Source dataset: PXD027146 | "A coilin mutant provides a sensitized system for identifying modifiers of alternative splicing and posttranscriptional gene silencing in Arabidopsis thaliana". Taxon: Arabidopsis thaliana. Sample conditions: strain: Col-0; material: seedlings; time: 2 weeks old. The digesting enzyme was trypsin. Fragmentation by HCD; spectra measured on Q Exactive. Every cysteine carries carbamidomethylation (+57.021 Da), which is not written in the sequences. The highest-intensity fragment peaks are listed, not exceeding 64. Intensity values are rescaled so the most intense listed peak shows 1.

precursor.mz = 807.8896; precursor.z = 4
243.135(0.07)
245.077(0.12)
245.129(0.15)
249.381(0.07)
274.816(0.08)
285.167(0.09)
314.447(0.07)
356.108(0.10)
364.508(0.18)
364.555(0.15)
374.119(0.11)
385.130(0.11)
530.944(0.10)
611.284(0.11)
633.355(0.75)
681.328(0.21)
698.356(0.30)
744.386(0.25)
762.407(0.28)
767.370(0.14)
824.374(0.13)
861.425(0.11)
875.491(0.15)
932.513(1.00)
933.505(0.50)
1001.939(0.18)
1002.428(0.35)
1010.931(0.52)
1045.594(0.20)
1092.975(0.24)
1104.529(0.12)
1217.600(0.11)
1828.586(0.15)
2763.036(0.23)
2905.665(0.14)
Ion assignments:
  243.135 int IE
  245.077 int ED
  245.129 int PF
  285.167 b2
  356.108 int EDE-18
  374.119 int EDE
  633.355 y5
  681.328 b6-17
  698.356 b6
  744.386 y6-18
  762.407 y6
  824.374 b14^2
  861.425 b7
  875.491 y7
  932.513 y8
  1001.939 b17-18^2
  1002.428 b17-17^2
  1010.931 b17^2
  1045.594 y9
  1104.529 b9
Top hit: QRQGLDYKDIDAEDEEDYLGIEPFIEK
How sure: highly likely, 90%
Also possible: none in contention
Mods: none | Precursor error: +4.5 ppm | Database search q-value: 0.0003 | Stretches of unproven order: Q1-R2, Q3-D6, K8-D9, I10-D14, E15-D17, P23-K27